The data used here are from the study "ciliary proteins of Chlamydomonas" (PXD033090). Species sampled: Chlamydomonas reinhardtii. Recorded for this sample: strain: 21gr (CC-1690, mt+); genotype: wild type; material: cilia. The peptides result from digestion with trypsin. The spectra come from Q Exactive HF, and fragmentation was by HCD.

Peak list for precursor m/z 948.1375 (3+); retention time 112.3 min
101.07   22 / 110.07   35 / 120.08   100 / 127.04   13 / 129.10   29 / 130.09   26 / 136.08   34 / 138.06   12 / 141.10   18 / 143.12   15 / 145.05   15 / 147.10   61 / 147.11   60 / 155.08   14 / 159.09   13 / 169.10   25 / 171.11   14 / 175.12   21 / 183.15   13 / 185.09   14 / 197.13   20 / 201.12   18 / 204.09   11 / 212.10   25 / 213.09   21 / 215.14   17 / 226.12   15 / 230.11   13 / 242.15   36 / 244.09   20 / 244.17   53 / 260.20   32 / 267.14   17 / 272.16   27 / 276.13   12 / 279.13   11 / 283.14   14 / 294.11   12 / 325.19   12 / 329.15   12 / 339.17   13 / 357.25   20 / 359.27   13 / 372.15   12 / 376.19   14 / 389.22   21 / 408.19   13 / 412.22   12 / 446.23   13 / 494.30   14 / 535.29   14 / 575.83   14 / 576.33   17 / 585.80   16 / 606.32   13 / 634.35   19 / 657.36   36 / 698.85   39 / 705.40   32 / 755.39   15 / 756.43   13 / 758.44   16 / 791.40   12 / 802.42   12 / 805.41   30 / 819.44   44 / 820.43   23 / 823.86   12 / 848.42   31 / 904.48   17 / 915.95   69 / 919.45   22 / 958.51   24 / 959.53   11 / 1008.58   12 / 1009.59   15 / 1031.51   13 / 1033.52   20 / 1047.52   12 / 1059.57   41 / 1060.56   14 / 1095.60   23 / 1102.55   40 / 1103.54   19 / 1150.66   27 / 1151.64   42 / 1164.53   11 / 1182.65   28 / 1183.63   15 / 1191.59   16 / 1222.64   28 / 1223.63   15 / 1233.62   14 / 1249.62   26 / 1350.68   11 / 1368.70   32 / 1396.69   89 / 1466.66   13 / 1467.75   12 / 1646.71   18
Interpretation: APPPTAAVNPDAFQDQYTAEQEAAVIK (prob. 99%)
Calculated monoisotopic mass: 2841.3821 Da; Mass error: +3.0 ppm; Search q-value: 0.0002; Protein: Cilia- and flagella-associated protein 91 (CHLRE_07g330700v5, A0A2K3DJU2); Observed mass: 2841.391 Da; Residues the ladder does not order: A1-P2, P3-A6, P10-D11, Q14-D15, A19-E20, Q21-A24
Fragment assignments:
y1: 147.11
y2: 260.20
y3: 359.27
y7: 758.44
y9: 958.51
y10: 1059.57
y11: 1222.64
y12: 1350.68
b2: 169.10
b6: 535.29
b7: 606.32
b8: 705.40
b9: 819.44
b11: 1031.51
b12: 1102.55
b13: 1249.62
y1-H2O: 129.10
y1-NH3: 130.09
b9-NH3: 802.42
a2: 141.10
int. AAV: 242.15
int. AEQ: 329.15
int. QDQ: 372.15
imm(Q): 101.07
imm(F): 120.08
imm(Y): 136.08